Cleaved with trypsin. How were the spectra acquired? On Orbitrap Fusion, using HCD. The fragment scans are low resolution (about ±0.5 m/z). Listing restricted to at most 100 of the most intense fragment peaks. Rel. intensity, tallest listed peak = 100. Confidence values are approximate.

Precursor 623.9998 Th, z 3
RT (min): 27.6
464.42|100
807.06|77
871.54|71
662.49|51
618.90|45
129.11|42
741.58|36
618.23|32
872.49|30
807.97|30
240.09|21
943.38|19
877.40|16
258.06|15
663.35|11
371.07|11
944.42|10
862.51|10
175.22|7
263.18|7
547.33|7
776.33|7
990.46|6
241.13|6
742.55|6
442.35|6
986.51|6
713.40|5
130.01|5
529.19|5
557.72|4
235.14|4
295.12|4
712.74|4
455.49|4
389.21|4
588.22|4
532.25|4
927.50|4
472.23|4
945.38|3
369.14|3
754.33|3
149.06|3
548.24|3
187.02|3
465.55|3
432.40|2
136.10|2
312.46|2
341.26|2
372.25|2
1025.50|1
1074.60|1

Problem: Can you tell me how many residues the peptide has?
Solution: 17 residues long.

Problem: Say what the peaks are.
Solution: y1 +R = 175.22, y8 = 927.50, y8²⁺ = 464.42, y12²⁺ = 662.49, y14²⁺ +GT = 741.58, y15²⁺ +M = 807.06, y16²⁺ +E = 871.54, b2 +KE = 258.06, b3 +M = 389.21, b5 +GT = 547.33, b9 = 943.38, y16-H2O²⁺ = 862.51, b2-H2O = 240.09, b3-H2O = 371.07, b5-H2O = 529.19, parent-H2O³⁺ = 618.23, b3-H2O 13C = 372.25, b5 13C = 548.24, b9 13C = 944.42

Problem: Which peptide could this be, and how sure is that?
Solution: KEMGTPLADTPTRPVTR
Match confidence: near certain, 99%